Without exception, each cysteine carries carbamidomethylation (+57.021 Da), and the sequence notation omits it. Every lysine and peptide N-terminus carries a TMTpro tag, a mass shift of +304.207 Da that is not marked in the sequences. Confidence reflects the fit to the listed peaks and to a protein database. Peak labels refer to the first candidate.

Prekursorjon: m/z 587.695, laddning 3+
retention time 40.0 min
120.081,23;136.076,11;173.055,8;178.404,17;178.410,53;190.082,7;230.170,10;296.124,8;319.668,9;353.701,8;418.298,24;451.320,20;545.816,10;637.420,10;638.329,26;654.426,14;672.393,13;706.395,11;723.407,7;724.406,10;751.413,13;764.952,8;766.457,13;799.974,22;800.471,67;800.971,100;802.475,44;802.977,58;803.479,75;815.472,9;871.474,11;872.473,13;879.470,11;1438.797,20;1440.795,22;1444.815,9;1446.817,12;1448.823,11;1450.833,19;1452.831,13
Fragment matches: 418.298 [b1]; 451.320 [y1]; 654.426 [b3-NH3]; 672.393 [y9++]; 637.420 [y3]; 545.816 [y7++]
Candidates, best first:
  LPRPPCVSVK, 0.90
PTMs: only the fixed ones; Formula: C67[13C]14H139N17[15N]4O19S; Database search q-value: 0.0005; Precursor neutral mass: 1760.063 Da; Order not fixed by the main ion series: P2-R3, P4-V7, S8-V9

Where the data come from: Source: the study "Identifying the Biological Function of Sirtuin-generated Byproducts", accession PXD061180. Sample origin: Homo sapiens. Digestion was done with trypsin. Instrument: Orbitrap Fusion Lumos (fragmentation by HCD).